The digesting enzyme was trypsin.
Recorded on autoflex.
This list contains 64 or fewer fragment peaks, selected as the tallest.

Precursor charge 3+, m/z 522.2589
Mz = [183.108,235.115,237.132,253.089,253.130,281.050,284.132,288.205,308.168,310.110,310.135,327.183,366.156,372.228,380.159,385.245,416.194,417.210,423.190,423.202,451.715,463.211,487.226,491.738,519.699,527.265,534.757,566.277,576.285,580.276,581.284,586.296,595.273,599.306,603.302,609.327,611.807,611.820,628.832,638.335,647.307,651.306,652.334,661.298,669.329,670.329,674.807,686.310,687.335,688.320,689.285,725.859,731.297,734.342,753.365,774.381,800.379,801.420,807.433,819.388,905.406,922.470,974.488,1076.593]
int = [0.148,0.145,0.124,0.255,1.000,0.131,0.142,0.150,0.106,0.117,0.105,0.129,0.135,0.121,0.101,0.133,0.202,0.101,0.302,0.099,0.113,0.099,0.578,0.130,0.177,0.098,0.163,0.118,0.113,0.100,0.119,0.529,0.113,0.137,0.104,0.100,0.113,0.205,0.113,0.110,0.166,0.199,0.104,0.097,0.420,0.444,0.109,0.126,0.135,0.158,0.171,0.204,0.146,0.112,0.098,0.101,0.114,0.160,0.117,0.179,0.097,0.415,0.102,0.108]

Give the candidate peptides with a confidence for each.
NLDAVHDITVAYPH (confidence 99%)

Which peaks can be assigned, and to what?
253.130 [y_2]; 308.168 [internal AVH]; 385.245 [internal ITVA]; 416.194 [y_3]; 487.226 [y_4]; 576.285 [y_10++]; 586.296 [y_5]; 611.820 [y_11++]; 669.329 [y_12++]; 687.335 [y_6]; 725.859 [y_13++]

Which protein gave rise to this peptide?
Lysocardiolipin acyltransferase 1 (LCLAT1, Q6UWP7), residues 250 to 263.

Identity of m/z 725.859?
The signal at m/z 725.859 is annotated y_13++: the last 13 residues (LDAVHDITVAYPH), charge 2+.